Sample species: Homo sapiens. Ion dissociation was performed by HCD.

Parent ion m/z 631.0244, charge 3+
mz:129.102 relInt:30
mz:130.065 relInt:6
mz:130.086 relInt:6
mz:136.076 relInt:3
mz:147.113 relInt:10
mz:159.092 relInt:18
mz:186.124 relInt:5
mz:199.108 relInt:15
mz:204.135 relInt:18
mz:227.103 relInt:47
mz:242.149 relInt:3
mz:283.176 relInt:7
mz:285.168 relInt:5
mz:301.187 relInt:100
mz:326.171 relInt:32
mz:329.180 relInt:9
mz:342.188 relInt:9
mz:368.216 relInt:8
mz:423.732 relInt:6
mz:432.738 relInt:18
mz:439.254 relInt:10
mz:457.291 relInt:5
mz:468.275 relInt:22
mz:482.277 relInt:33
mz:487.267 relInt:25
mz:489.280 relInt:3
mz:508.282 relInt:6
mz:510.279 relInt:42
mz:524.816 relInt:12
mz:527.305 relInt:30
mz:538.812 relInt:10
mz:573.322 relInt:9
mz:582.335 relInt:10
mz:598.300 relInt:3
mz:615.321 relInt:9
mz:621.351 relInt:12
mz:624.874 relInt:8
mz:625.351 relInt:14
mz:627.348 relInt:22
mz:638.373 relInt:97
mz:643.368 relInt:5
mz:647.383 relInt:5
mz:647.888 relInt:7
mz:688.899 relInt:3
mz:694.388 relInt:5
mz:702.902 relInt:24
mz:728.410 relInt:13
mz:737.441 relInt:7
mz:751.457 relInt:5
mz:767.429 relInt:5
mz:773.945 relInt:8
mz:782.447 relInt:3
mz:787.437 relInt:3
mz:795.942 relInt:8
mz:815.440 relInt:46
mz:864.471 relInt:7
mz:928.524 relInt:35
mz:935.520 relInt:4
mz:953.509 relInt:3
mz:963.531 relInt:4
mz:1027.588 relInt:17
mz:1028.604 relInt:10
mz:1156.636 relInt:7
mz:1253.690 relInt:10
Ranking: {"RQGPAKPEVLSIQWPGK": "firm, 99%"}
Mods: none | Chemical formula: C86H139N25O23 | Monoisotopic mass: 1890.0476 Da | Precursor error: +2.0 ppm | Explained intensity: 83% | Measured neutral mass: 1890.051 Da | Residues the ladder does not order: R1-Q2, P4-A5
Peaks accounted for:
mz:129.102 relInt:30 label:y1-H2O
mz:130.065 relInt:6 label:?
mz:130.086 relInt:6 label:y1-NH3
mz:136.076 relInt:3 label:?
mz:147.113 relInt:10 label:y1
mz:159.092 relInt:18 label:imm(W)
mz:186.124 relInt:5 label:y2-H2O
mz:199.108 relInt:15 label:int(PE-CO)
mz:204.135 relInt:18 label:y2
mz:227.103 relInt:47 label:int(PE)
mz:242.149 relInt:3 label:int(IQ)
mz:283.176 relInt:7 label:y3-H2O
mz:285.168 relInt:5 label:b2
mz:301.187 relInt:100 label:y3
mz:326.171 relInt:32 label:int(PEV)
mz:329.180 relInt:9 label:int(SIQ)
mz:342.188 relInt:9 label:b3
mz:368.216 relInt:8 label:b7^2
mz:423.732 relInt:6 label:b8-H2O^2
mz:432.738 relInt:18 label:b8^2
mz:439.254 relInt:10 label:int(PEVL)
mz:457.291 relInt:5 label:?
mz:468.275 relInt:22 label:?
mz:482.277 relInt:33 label:b9^2
mz:487.267 relInt:25 label:y4
mz:489.280 relInt:3 label:?
mz:508.282 relInt:6 label:?
mz:510.279 relInt:42 label:b5
mz:524.816 relInt:12 label:?
mz:527.305 relInt:30 label:?
mz:538.812 relInt:10 label:b10^2
mz:573.322 relInt:9 label:b11-H2O^2
mz:582.335 relInt:10 label:b11^2
mz:598.300 relInt:3 label:y5-NH3
mz:615.321 relInt:9 label:y5
mz:621.351 relInt:12 label:b6-NH3
mz:624.874 relInt:8 label:?
mz:625.351 relInt:14 label:parent-NH3^3
mz:627.348 relInt:22 label:y11^2
mz:638.373 relInt:97 label:b6
mz:643.368 relInt:5 label:?
mz:647.383 relInt:5 label:?
mz:647.888 relInt:7 label:?
mz:688.899 relInt:3 label:?
mz:694.388 relInt:5 label:b13-NH3^2
mz:702.902 relInt:24 label:b13^2
mz:728.410 relInt:13 label:y6
mz:737.441 relInt:7 label:?
mz:751.457 relInt:5 label:?
mz:767.429 relInt:5 label:?
mz:773.945 relInt:8 label:?
mz:782.447 relInt:3 label:?
mz:787.437 relInt:3 label:?
mz:795.942 relInt:8 label:b14^2
mz:815.440 relInt:46 label:y7
mz:864.471 relInt:7 label:b8
mz:928.524 relInt:35 label:y8
mz:935.520 relInt:4 label:?
mz:953.509 relInt:3 label:?
mz:963.531 relInt:4 label:b9
mz:1027.588 relInt:17 label:y9
mz:1028.604 relInt:10 label:?
mz:1156.636 relInt:7 label:y10
mz:1253.690 relInt:10 label:y11